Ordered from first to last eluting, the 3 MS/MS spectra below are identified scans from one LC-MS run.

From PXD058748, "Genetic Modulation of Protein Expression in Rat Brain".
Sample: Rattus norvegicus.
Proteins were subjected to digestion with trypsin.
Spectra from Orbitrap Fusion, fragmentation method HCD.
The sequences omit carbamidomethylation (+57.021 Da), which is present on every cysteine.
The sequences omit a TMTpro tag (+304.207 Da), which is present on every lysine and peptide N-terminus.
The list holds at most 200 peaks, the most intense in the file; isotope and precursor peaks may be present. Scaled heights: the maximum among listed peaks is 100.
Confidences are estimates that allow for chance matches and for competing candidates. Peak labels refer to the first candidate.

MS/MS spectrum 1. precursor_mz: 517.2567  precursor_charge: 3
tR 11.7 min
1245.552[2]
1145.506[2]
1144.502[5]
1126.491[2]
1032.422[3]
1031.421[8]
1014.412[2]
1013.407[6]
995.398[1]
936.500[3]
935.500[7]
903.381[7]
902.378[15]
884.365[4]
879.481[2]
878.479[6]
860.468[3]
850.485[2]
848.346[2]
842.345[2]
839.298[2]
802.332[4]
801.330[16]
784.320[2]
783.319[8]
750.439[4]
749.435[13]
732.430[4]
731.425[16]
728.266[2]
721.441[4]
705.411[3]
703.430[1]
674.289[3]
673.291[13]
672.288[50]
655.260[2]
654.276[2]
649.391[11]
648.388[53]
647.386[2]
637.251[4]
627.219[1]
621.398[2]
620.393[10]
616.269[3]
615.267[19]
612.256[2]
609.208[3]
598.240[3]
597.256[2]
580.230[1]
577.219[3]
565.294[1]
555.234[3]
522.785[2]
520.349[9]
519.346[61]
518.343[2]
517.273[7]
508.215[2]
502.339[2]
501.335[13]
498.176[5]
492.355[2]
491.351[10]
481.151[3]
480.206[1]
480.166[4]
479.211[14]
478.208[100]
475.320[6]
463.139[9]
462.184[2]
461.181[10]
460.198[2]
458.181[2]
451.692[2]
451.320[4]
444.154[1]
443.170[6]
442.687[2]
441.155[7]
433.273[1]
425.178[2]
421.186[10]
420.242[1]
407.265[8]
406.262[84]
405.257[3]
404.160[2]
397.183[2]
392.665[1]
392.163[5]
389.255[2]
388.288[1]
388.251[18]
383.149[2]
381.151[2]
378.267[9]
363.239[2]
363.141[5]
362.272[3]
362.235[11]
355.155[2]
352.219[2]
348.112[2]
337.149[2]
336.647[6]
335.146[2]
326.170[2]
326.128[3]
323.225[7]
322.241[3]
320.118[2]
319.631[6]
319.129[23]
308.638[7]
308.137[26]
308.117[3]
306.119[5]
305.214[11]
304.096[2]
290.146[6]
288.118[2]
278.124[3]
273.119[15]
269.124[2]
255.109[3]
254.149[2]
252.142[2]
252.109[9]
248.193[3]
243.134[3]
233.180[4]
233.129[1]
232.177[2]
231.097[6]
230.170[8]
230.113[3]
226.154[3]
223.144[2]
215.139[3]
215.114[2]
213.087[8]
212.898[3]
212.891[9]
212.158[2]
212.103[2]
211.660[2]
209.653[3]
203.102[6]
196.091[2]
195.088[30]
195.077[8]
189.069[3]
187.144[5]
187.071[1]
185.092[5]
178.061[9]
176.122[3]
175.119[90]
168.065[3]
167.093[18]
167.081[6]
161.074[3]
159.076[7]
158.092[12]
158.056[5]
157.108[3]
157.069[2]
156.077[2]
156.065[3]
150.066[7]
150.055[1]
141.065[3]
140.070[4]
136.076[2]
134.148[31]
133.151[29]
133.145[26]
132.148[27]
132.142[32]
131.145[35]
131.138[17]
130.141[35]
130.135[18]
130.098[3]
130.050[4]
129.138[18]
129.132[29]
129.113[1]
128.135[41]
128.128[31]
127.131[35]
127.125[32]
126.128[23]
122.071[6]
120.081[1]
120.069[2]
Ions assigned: 478.208 -> y4, 175.119 -> y1, 406.262 -> b1, 519.346 -> b2, 648.388 -> b3, 672.288 -> y6, 128.135 -> reporter, 131.145 -> reporter, 127.131 -> reporter, 130.141 -> reporter, 132.142 -> reporter, 127.125 -> reporter, 134.148 -> reporter, 128.128 -> reporter, 195.088 -> int(GH), 129.132 -> reporter, 133.151 -> reporter, 132.148 -> reporter, 133.145 -> reporter, 308.137 -> y5++, 126.128 -> reporter, 615.267 -> y5, 129.138 -> reporter, 130.135 -> reporter, 167.093 -> int(GH-CO), 131.138 -> reporter, 731.425 -> b4-H2O, 801.330 -> y7, 273.119 -> y2-NH3, 902.378 -> y8, 479.211 -> y4 iso1, 749.435 -> b4, 673.291 -> y6 iso1, 501.335 -> b2-H2O, 158.092 -> y1-NH3, 305.214 -> whole tag, 649.391 -> b3 iso1, 491.351 -> a2, 461.181 -> y4-NH3, 421.186 -> y3, 620.393 -> a3, 252.109 -> int(GHG), 520.349 -> b2 iso1, 378.267 -> a1, 1031.421 -> y9, 783.319 -> y7-H2O, 407.265 -> b1 iso1, 935.500 -> b6, 441.155 -> int(HGMD), 903.381 -> y8 iso1, 159.076 -> int(EG-CO), 308.638 -> y5++ iso1, 290.146 -> y2, 336.647 -> y6++, 878.479 -> b5, 231.097 -> y4-NH3++, 1013.407 -> y9-H2O, 1144.502 -> y10, 392.163 -> y7-H2O++, 884.365 -> y8-H2O, 732.430 -> b4-H2O iso1, 802.332 -> y7 iso1, 721.441 -> a4, 750.439 -> b4 iso1, 616.269 -> y5 iso1, 176.122 -> y1 iso1, 1032.422 -> y9 iso1, 243.134 -> int(LE), 157.108 -> y1-H2O, 215.139 -> int(LE-CO), 936.500 -> b6 iso1, 189.069 -> int(GM), 161.074 -> int(GM-CO), 326.128 -> int(HGM), 860.468 -> b5-H2O, 598.240 -> y5-NH3, 674.289 -> y6 iso2, 196.091 -> int(GH) iso1, 784.320 -> y7-H2O iso1, 442.687 -> y8-H2O++, 621.398 -> a3 iso1, 1014.412 -> y9-H2O iso1, 1145.506 -> y10 iso1, 655.260 -> y6-NH3, 304.096 -> int(GMD), 597.256 -> y5-H2O, 879.481 -> b5 iso1, 462.184 -> y4-NH3 iso1, 502.339 -> b2-H2O iso1, 850.485 -> a5, 1126.491 -> y10-H2O, 425.178 -> int(TEGH), 451.692 -> y8++, 404.160 -> y3-NH3, 337.149 -> y6++ iso1, 288.118 -> int(TEG), 460.198 -> y4-H2O, 383.149 -> int(GHGM), 492.355 -> a2 iso1, 381.151 -> int(EGHG), 654.276 -> y6-H2O, 187.071 -> int(EG), 392.665 -> y7-H2O++ iso1, 565.294 -> b8++, 129.113 -> imm R
Match: TLETEGHGMDR (secure, 99%)

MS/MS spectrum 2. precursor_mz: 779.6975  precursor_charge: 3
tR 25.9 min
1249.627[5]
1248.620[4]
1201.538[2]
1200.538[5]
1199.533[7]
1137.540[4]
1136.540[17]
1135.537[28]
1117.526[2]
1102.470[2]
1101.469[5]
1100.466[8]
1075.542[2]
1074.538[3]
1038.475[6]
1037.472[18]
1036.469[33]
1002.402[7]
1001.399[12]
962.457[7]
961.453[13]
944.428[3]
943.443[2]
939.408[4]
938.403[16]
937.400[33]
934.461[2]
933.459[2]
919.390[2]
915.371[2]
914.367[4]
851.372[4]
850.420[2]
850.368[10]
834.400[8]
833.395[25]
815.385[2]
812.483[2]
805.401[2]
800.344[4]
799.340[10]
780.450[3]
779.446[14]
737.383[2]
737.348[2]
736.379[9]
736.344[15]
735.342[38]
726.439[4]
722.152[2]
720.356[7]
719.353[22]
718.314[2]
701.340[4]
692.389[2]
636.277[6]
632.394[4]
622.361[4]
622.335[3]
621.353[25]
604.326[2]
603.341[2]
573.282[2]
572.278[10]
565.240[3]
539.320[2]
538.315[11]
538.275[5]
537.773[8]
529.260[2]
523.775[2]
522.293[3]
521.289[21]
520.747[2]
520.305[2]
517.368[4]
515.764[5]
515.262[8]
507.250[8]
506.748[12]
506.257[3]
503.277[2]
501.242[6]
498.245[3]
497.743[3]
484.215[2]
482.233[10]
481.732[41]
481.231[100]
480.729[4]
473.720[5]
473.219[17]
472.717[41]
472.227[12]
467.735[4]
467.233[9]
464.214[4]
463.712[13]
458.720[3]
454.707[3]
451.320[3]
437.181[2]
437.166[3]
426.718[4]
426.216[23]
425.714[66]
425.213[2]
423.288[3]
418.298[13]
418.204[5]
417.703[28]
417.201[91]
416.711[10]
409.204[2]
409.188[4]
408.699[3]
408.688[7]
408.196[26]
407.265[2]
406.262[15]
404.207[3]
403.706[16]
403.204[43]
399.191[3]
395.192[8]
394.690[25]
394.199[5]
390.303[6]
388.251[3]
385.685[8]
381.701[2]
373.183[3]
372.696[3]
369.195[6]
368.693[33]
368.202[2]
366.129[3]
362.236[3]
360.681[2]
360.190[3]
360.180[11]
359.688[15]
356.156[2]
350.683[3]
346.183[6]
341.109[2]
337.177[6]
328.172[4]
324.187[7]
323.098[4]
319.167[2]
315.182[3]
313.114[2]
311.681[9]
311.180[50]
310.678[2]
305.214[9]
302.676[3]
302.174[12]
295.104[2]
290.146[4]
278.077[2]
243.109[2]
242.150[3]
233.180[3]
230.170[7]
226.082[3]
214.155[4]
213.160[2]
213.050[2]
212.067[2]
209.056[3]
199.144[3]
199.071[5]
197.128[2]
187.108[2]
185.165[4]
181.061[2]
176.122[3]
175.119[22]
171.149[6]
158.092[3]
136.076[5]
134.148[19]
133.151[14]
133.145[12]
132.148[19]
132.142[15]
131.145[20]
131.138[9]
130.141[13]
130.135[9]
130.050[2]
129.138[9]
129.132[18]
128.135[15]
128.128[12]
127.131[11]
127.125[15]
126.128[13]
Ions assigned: 735.342 -> y6-CH4SO, 1036.469 -> y9-CH4SO, 937.400 -> y8-CH4SO, 1135.537 -> y10-CH4SO, 833.395 -> b5-CH4SO, 175.119 -> y1, 719.353 -> b4-CH4SO, 521.289 -> b2, 131.145 -> reporter, 132.148 -> reporter, 134.148 -> reporter, 129.132 -> reporter, 1037.472 -> y9-CH4SO iso1, 1136.540 -> y10-CH4SO iso1, 938.403 -> y8-CH4SO iso1, 406.262 -> b1, 132.142 -> reporter, 128.135 -> reporter, 127.125 -> reporter, 736.344 -> y6-CH4SO iso1, 133.151 -> reporter, 130.141 -> reporter, 961.453 -> b6-CH4SO, 126.128 -> reporter, 133.145 -> reporter, 1001.399 -> y8, 128.128 -> reporter, 127.131 -> reporter, 572.278 -> y5-CH4SO, 850.368 -> y7-CH4SO, 799.340 -> y6, 131.138 -> reporter, 129.138 -> reporter, 305.214 -> whole tag, 130.135 -> reporter, 1100.466 -> y9, 834.400 -> b5-CH4SO iso1, 962.457 -> b6-CH4SO iso1, 1002.402 -> y8 iso1, 720.356 -> b4-CH4SO iso1, 1199.533 -> y10, 1038.475 -> y9-CH4SO iso2, 636.277 -> y5, 501.242 -> y4-CH4SO, 1200.538 -> y10 iso1, 1101.469 -> y9 iso1, 1249.627 -> y11-CH4SO iso1, 136.076 -> imm Y, 914.367 -> y7, 1137.540 -> y10-CH4SO iso2, 939.408 -> y8-CH4SO iso2, 851.372 -> y7-CH4SO iso1, 1248.620 -> y11-CH4SO, 800.344 -> y6 iso1, 290.146 -> y2, 158.092 -> y1-NH3, 373.183 -> y3-CH4SO, 1074.538 -> b7-CH4SO, 176.122 -> y1 iso1, 565.240 -> y4, 522.293 -> b2 iso1, 737.348 -> y6-CH4SO iso2, 1201.538 -> y10 iso2, 573.282 -> y5-CH4SO iso1, 604.326 -> b3-CH4SO, 407.265 -> b1 iso1, 503.277 -> b2-H2O, 1075.542 -> b7-CH4SO iso1, 1102.470 -> y9 iso2, 437.181 -> y3, 915.371 -> y7 iso1
Match: TDM[Oxidation]DNQIVVSDYAQM[Oxidation]DR (probable, 90%)

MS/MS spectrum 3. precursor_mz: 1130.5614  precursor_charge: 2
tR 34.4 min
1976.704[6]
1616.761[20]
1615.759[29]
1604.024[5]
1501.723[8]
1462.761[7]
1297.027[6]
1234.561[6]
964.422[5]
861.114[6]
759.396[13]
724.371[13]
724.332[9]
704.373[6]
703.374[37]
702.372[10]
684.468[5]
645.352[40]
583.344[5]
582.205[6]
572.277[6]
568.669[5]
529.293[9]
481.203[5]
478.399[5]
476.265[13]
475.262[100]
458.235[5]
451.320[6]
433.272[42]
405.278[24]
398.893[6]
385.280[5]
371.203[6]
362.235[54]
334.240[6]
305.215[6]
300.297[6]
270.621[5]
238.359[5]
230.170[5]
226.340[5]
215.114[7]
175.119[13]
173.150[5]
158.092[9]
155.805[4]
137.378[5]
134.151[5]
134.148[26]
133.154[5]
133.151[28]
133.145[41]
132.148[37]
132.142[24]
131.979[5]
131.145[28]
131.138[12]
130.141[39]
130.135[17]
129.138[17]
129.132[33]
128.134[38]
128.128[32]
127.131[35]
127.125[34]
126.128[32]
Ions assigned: 475.262 -> y5, 362.235 -> b1, 433.272 -> b2, 133.145 -> reporter, 645.352 -> b4, 130.141 -> reporter, 128.134 -> reporter, 703.374 -> y7, 132.148 -> reporter, 127.131 -> reporter, 127.125 -> reporter, 129.132 -> reporter, 128.128 -> reporter, 126.128 -> reporter, 1615.759 -> y17, 131.145 -> reporter, 133.151 -> reporter, 134.148 -> reporter, 405.278 -> a2, 132.142 -> reporter, 1616.761 -> y17 iso1, 129.138 -> reporter, 130.135 -> reporter, 476.265 -> y5 iso1, 175.119 -> y1, 759.396 -> b6, 131.138 -> reporter, 702.372 -> b5, 158.092 -> y1-NH3, 1501.723 -> y15, 215.114 -> y2-NH3, 1234.561 -> y12, 572.277 -> y6-H2O, 305.215 -> whole tag, 334.240 -> a1, 704.373 -> y7 iso1, 371.203 -> y4-NH3, 133.154 -> reporter, 134.151 -> reporter, 481.203 -> int(PDGGPG), 458.235 -> y5-NH3
Match: GAPDGGPGLSNSQDLDSGVGR (probable, 90%)